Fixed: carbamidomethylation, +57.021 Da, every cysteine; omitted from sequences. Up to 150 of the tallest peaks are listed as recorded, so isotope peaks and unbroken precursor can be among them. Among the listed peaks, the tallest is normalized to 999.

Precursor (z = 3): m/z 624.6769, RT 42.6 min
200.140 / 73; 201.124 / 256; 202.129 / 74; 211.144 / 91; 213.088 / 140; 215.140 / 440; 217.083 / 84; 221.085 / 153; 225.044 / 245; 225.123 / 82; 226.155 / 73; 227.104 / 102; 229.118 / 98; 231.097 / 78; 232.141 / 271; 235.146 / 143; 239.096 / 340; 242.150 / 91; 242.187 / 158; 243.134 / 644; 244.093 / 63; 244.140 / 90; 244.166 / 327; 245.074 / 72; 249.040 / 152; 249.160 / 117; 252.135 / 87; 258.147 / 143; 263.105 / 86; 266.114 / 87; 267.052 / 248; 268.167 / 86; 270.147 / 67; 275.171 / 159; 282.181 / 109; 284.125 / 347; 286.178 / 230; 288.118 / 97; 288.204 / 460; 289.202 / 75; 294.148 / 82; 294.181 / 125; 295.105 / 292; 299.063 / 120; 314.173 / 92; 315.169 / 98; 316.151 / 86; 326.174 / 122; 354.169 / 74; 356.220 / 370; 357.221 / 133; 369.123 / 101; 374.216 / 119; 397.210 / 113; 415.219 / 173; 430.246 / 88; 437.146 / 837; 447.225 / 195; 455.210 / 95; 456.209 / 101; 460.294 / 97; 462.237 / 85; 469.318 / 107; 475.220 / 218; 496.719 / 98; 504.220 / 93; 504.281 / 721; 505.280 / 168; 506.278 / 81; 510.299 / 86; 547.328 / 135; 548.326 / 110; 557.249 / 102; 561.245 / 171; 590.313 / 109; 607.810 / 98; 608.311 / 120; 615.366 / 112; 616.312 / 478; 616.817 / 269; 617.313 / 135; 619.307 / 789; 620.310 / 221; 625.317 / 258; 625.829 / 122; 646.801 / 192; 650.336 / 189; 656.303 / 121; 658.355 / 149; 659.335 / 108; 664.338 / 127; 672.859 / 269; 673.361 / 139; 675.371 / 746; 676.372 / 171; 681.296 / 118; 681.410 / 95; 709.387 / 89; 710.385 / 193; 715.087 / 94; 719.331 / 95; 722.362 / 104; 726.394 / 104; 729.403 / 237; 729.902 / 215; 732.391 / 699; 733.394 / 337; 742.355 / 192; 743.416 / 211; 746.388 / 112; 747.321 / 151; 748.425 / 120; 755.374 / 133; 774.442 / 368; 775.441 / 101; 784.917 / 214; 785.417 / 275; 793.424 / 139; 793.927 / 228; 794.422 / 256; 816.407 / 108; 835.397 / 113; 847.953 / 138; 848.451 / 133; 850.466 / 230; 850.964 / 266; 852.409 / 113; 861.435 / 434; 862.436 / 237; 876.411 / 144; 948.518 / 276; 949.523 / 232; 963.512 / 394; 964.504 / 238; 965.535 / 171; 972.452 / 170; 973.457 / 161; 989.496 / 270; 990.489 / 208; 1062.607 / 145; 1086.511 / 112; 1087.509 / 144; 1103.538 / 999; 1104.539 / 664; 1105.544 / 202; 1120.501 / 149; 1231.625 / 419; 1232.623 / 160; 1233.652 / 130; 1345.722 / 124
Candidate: TALELLKNQELDSEIR
Confidence: confident, 99%
PTMs: none
Formula: C80H138N22O29
Matched intensity: 41%
Bond coverage: 12 of 15
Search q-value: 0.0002
Source protein: Apolipophorin isoform X1 (LOC113521068, A0A6J1X726)
Taxon: Galleria mellonella
Neutral mass: 1871.009 Da
Residues whose order the peaks leave open: T1-A2, S13-E14, I15-R16
Ion assignments: y2 = 288.204; y4 = 504.281; y5 = 619.307; y6 = 732.391; y7 = 861.435; y8 = 989.496; y9 = 1103.538; y10 = 1231.625; y10^2+ = 616.312; y11^2+ = 672.859; y12^2+ = 729.403; y13^2+ = 793.927; y14^2+ = 850.466; b3 = 286.178; b4 = 415.219; y9-17 = 1086.511; y10-17^2+ = 607.810; y13-18^2+ = 784.917; y13-17^2+ = 785.417; b3-18 = 268.167; b4-18 = 397.210; b5-18 = 510.299; int ALE = 314.173; int LDS = 316.151; int LEL = 356.220; int LLKN = 469.318; int LEL isotope = 357.221; y4 isotope = 505.280; y4 2nd isotope = 506.278; y10-17^2+ isotope = 608.311; y10^2+ isotope = 616.817; y10^2+ 2nd isotope = 617.313; y5 isotope = 620.310; y11^2+ isotope = 673.361; y12^2+ isotope = 729.902; y6 isotope = 733.394; y13^2+ isotope = 794.422; y14^2+ isotope = 850.964; y7 isotope = 862.436; y9-17 isotope = 1087.509; y9 isotope = 1104.539; y9 2nd isotope = 1105.544; y10 isotope = 1232.623

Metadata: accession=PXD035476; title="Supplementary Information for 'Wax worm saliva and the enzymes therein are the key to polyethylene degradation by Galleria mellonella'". The sample originates from Galleria mellonella. Digestion protease: trypsin. Run on Q Exactive HF.